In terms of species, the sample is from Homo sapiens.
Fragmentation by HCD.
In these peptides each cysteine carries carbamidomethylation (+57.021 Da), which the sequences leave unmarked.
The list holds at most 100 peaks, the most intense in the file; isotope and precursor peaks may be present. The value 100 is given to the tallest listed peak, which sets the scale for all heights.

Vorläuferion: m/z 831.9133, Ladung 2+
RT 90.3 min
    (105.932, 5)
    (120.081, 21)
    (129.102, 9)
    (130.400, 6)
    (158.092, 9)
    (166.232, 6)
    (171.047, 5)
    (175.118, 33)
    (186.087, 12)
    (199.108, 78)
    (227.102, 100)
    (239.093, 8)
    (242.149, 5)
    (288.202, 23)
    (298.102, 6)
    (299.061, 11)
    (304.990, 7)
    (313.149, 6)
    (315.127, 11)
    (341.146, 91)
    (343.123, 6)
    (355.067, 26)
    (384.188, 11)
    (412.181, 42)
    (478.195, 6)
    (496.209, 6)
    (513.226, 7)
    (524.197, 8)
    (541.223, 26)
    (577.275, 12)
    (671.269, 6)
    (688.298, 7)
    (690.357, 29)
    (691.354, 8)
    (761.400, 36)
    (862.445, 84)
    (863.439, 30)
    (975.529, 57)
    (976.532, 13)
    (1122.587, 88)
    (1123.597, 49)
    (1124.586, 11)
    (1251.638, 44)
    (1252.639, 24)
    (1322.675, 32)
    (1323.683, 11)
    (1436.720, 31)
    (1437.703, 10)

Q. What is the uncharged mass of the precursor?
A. Multiplying (m/z − 1.00728) by 2 gives a neutral mass of 1661.812 Da.

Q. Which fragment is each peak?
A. 120.081 (imm(F)), 158.092 (y1-17), 175.118 (y1), 186.087 (internal-NA), 199.108 (a2), 227.102 (b2), 288.202 (y2), 313.149 (a3), 315.127 (internal-ENA), 341.146 (b3), 384.188 (a4), 412.181 (b4), 513.226 (a5), 524.197 (b5-17), 541.223 (b5), 577.275 (y4), 671.269 (b6-17), 688.298 (b6), 690.357 (y5), 691.354 (y5 M+1), 761.400 (y6), 862.445 (y7), 975.529 (y8), 976.532 (y8 M+1), 1122.587 (y9), 1123.597 (y9 M+1), 1251.638 (y10), 1252.639 (y10 M+1), 1322.675 (y11), 1323.683 (y11 M+1), 1436.720 (y12)

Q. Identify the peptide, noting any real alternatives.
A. PENAEFLTALCELR
How sure: 99%

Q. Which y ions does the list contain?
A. y1, y2, y4, y5, y6, y7, y8, y9, y10, y11 and y12.

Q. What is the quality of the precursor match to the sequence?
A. m/z calculated: 831.9114. Resulting error: +2.2 ppm.

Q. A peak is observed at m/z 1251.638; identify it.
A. m/z 1251.638 is assigned as y10, that is, the last 10 residues (EFLTALCELR), charge 1+.

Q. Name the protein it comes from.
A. Interferon-induced protein with tetratricopeptide repeats 5 (IFIT5, Q13325), residues 466 to 479.